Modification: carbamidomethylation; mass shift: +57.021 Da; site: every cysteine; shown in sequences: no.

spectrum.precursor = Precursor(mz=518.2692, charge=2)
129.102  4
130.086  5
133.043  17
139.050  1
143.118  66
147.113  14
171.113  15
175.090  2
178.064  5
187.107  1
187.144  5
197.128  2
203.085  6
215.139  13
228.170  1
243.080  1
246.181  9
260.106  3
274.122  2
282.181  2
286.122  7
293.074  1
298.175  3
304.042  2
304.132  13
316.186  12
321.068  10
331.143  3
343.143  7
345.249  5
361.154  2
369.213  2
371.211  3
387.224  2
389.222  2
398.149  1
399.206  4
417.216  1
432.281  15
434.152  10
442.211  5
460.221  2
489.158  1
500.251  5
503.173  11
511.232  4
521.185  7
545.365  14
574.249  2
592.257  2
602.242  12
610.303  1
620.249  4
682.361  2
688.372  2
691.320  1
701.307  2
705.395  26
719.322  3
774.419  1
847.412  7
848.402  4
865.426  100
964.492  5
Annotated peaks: 147.113 (y1 +K), 246.181 (y2 +V), 345.249 (y3 +V), 432.281 (y4 +S), 545.365 (y5 +L), 705.395 (y6 +C), 865.426 (y7 +C), 964.492 (y8 +V), 171.113 (b2 +AV), 331.143 (b3 +C), 129.102 (y1-H2O), 130.086 (y1-NH3), 228.170 (y2-H2O), 688.372 (y6-NH3), 847.412 (y7-H2O), 848.402 (y7-NH3), 143.118 (a2), 187.107 (int(SV)), 260.106 (int(VC)), 274.122 (int(CL)), 293.074 (int(CC-CO)), 321.068 (int(CC)), 343.143 (int(CLS-H2O)), 361.154 (int(CLS)), 434.152 (int(CCL)), 460.221 (int(CLSV)), 521.185 (int(CCLS)), 133.043 (immonium C(cam))
Rank 1: AVCCLSVVK [confident, 99%]
Modified residues: only the fixed ones; Formula: C43H78N12O13S2; Bond coverage: 8 of 8; Measured neutral mass: 1034.524 Da; Order taken from the database: none

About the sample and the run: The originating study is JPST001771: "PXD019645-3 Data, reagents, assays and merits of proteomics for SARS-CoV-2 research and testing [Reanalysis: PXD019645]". Cell lysates digested, peptides fractionated into many fractions (possibly stable isotope labelled), analysed by LC-MS/MS on an Orbitrap Fusion Lumos; reanalysed with MaxQuant. The sample: material: cells. Proteins were cut into peptides with trypsin. MS instrument: Orbitrap Fusion Lumos.